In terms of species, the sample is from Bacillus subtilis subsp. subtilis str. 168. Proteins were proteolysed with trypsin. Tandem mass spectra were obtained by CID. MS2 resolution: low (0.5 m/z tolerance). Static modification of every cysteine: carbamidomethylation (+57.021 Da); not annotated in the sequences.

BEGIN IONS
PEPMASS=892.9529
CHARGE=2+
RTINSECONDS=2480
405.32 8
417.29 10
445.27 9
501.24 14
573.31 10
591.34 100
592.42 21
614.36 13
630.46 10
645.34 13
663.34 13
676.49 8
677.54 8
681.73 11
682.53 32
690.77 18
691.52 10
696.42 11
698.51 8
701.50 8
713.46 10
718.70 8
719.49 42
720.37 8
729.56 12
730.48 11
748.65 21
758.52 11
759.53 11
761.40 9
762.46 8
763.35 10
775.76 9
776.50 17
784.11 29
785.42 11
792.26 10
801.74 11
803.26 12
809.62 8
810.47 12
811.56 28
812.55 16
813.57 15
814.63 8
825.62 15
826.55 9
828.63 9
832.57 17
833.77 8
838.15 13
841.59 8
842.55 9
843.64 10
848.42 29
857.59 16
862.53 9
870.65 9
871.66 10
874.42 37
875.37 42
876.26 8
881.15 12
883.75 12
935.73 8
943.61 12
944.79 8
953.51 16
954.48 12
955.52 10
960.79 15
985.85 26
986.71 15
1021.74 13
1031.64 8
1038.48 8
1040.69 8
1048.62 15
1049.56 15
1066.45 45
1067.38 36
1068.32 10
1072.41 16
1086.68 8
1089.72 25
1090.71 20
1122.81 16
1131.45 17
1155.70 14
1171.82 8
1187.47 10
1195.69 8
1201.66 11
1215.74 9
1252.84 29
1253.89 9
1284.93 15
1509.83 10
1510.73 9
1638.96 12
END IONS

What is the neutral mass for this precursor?
1783.891 Da, found by subtracting 1.00728 from the m/z and multiplying the difference by 2.

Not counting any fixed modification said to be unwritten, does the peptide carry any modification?
No, nothing to report.

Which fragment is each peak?
591.34 = y5, 1066.45 = b9, 719.49 = y6, 1067.38 = b9 13C, 784.11 = y13^2, 1252.84 = y10, 1089.72 = y9, 748.65 = y12^2, 592.42 = y5 13C, 1090.71 = y9 13C, 832.57 = y7, 857.59 = y14^2, 953.51 = b8, 960.79 = y8, 943.61 = y8-NH3, 1638.96 = b14, 954.48 = b8 13C, 696.42 = b6, 1253.89 = y10 13C, 833.77 = y7 13C, 701.50 = y6-H2O, 720.37 = y6 13C, 405.32 = b4, 944.79 = y8-NH3 13C

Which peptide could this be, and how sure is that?
1. AFADQYEQLKPSFIK | 0.90

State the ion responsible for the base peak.
The ion at m/z 591.34 is y5, corresponding to the last 5 residues (PSFIK), charge 1+.